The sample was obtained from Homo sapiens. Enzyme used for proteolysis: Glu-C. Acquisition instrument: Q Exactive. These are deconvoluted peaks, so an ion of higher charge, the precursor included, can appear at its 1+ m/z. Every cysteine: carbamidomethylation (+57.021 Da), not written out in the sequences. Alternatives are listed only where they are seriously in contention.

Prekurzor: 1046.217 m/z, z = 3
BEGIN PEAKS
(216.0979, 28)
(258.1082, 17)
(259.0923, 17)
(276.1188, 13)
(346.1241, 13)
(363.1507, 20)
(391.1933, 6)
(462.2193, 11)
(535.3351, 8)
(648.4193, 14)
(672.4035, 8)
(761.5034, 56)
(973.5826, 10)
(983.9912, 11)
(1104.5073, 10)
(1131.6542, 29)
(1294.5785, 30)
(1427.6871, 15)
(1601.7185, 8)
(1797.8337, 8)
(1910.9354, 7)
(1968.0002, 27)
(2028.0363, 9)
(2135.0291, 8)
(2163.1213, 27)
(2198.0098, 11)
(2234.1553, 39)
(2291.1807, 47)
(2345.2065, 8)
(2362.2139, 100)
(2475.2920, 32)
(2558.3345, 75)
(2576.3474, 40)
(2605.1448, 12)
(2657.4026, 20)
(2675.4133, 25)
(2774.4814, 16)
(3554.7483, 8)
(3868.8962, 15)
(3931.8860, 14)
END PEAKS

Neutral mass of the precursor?
3135.629 Da, calculated as (m/z − 1.00728) × 3.

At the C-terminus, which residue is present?
Glutamate, E.

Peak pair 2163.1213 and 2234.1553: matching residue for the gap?
Measured gap 71.0340 versus residue mass 71.0371: a match to alanine (A).

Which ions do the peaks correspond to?
276.1188: y2 +QE | 363.1507: y3 +S | 462.2193: y4 +V | 535.3351: b5 | 648.4193: b6 +I | 761.5034: b7 +I | 973.5826: b9 +PD | 1131.6542: b11 +GT | 2163.1213: b21 | 2234.1553: b22 +A | 2291.1807: b23 +G | 2362.2139: b24 +A | 2475.2920: b25 +I | 2576.3474: b26 +T | 2675.4133: b27 +V | 2774.4814: b28 +V | 258.1082: y2-H2O | 259.0923: y2-NH3 | 346.1241: y3-NH3 | 2345.2065: b24-NH3 | 2558.3345: b26-H2O | 2657.4026: b27-H2O | 216.0979: int SQ

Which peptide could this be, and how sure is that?
KHGLVIIPDGTPNGDVSHEPVAGAITVVSQE
ID confidence: 99%
Other candidates: none in contention

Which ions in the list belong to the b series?
b5, b6, b7, b9, b11, b21, b22, b23, b24, b25, b26, b27 and b28.

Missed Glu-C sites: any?
None.

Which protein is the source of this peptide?
Leucine-rich repeat flightless-interacting protein 2 (LRRFIP2, Q9Y608), residues 523 to 553.

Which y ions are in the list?
y2, y3 and y4.